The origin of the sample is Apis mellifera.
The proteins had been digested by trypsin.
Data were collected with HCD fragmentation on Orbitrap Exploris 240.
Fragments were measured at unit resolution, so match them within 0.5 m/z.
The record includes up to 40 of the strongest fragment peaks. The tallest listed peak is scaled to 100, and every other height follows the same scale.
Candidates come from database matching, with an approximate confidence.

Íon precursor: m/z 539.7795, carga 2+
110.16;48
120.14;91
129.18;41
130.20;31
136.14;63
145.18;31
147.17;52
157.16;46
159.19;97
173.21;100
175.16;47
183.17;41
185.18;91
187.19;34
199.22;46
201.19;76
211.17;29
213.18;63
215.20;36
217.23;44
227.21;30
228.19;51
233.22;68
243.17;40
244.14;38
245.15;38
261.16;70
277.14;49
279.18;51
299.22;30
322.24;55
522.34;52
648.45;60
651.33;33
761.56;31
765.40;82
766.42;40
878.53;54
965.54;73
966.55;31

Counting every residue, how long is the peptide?
Its length is 9 residues.

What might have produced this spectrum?
* ISLNEAEFR | 0.99

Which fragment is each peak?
{"175.16": "y_1", "322.24": "y_2", "522.34": "y_4", "651.33": "y_5", "765.40": "y_6", "878.53": "y_7", "965.54": "y_8", "201.19": "b_2", "157.16": "y_1-H2O", "183.17": "b_2-H2O", "173.21": "a_2", "120.14": "immonium F", "766.42": "y_6+i", "966.55": "y_8+i"}